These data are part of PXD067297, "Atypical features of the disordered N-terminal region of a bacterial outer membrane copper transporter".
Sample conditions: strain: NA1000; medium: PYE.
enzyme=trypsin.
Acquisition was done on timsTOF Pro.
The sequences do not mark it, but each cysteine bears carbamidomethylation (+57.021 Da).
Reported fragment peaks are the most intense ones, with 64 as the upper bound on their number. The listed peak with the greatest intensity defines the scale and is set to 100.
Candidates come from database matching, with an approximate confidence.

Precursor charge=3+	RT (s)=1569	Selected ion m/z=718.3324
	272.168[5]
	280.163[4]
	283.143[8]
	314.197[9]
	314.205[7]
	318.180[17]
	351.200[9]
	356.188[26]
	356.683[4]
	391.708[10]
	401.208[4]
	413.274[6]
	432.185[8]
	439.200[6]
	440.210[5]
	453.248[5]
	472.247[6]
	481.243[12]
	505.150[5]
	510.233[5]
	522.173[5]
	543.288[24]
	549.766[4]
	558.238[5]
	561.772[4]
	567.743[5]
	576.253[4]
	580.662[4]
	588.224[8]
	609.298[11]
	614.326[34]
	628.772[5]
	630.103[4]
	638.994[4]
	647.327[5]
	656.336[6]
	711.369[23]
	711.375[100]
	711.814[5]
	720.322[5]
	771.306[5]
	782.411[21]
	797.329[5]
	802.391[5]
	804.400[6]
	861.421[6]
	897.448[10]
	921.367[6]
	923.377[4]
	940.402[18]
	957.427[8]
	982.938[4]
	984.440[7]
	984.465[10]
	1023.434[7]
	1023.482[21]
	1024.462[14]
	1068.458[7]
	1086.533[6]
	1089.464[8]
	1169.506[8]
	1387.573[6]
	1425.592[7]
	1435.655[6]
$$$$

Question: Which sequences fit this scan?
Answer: AVFYQDDTQTSDAPAAAEPR (confidence 99%)

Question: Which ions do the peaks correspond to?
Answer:
272.168,y2
318.180,b3
356.188,y7^2
391.708,y8^2
401.208,y3
440.210,y9-H2O^2
453.248,a4
472.247,y4
481.243,b4
543.288,y5
609.298,b5
614.326,y6
711.375,y7
782.411,y8
897.448,y9
923.377,b8-NH3
940.402,b8
982.938,y18-H2O^2
984.465,y10
1068.458,b9
1169.506,b10
1425.592,b13-NH3

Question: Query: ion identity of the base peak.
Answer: Ion y7 is the peak at m/z 711.375: the last 7 residues (PAAAEPR), charge 1+.

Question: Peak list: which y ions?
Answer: y2, y3, y4, y5, y6, y7, y8, y9 and y10.

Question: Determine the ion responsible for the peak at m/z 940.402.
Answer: m/z 940.402, ion b8, the first 8 residues (AVFYQDDT), charge 1+.

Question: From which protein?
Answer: OstA-like protein (CCNA_03715, A0A0H3CDU2), residues 167 to 186.